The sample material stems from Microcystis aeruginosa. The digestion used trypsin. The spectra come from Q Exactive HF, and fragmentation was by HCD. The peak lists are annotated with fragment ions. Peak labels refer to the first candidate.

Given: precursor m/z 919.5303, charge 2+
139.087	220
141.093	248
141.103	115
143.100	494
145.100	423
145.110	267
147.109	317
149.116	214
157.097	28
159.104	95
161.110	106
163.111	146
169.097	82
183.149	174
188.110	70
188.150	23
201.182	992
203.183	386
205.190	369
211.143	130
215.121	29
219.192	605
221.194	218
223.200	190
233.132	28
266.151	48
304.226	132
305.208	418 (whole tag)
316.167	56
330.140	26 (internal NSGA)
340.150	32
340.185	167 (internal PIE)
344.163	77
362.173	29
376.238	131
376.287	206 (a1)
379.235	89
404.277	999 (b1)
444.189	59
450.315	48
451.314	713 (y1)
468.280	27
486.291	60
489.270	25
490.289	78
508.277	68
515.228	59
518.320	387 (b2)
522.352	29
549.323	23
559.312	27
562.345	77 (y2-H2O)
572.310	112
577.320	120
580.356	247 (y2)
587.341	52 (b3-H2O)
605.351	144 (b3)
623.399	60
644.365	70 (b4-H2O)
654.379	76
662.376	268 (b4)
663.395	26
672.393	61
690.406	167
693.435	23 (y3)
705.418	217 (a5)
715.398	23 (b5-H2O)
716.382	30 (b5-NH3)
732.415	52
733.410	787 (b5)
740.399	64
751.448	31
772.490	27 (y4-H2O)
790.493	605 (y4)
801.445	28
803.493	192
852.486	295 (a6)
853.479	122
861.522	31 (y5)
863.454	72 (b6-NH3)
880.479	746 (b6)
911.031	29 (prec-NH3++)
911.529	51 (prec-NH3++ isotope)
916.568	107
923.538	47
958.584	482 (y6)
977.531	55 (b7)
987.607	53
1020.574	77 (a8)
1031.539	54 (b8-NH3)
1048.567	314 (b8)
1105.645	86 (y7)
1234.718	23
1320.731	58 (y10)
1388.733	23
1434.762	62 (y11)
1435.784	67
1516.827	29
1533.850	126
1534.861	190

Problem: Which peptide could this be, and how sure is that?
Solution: (+304.21)-VNSGAFPAPIEK(+304.21) (firm, 99%)
Likely interfering peptide: (+304.21)-ANSIIIATGATAK(+304.21) (2+), giving b2 490.289, y2 522.352, b3 577.320, y3 623.399, b4 690.406, b6 916.568, y7 923.538, b7 987.607